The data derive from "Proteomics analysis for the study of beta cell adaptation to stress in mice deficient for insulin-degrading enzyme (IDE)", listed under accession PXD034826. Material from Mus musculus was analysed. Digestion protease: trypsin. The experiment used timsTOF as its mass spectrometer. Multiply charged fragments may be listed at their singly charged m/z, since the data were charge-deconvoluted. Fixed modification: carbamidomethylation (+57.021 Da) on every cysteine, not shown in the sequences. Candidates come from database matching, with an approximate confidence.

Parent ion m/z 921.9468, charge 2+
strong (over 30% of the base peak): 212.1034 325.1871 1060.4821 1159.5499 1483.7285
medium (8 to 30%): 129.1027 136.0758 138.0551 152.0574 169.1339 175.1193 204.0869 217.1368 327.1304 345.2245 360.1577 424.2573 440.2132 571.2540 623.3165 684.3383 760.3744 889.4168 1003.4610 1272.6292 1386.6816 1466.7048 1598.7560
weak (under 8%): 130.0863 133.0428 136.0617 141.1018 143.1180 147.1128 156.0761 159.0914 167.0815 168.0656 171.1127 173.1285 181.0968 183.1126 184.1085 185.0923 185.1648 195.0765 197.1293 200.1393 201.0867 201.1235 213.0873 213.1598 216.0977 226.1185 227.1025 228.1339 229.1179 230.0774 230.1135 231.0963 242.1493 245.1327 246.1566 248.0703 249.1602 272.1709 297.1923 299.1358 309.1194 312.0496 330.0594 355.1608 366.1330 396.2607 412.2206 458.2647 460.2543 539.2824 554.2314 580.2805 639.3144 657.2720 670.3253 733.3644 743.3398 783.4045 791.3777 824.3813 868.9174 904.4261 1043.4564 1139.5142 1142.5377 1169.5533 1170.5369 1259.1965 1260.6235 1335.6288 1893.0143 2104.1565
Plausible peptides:
#1 IMDPNIVGNEHYDVAR [high, 99%]
Modified residues: none
Elemental formula: C79H123N23O26S
Theoretical neutral mass: 1841.8730 Da
Cleavages seen: 14 of 15
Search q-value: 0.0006
Species: Mus musculus
Stretches of unproven order: I1-M2
Peaks accounted for: 1060.4821 y9 | 1483.7285 y13 | 1159.5499 y10 | 212.1034 internal-PN | 325.1871 internal-PNI | 1598.7560 y14 | 1272.6292 y11 | 345.2245 y3 | 760.3744 y6 | 684.3383 b6 | 1386.6816 y12 | 175.1193 y1 | 1003.4610 y8 | 440.2132 internal-DPNI | 327.1304 internal-DPN | 571.2540 b5 | 217.1368 a2 | 360.1577 b3 | 1466.7048 y13-NH3 | 136.0758 imm Y | 889.4168 y7 | 623.3165 y5 | 424.2573 internal-PNIV | 460.2543 y4 | 246.1566 y2 | 213.0873 internal-DP | 245.1327 b2 | 580.2805 y10²⁺ | 143.1180 internal-VA-CO | 228.1339 internal-NI | 200.1393 internal-NI-CO | 171.1127 internal-VA | 185.0923 internal-DP-CO | 554.2314 b5-NH3 | 783.4045 b7 | 1043.4564 y9-NH3 | 733.3644 y13-H2O²⁺ | 184.1085 internal-PN-CO | 213.1598 internal-IV | 185.1648 internal-IV-CO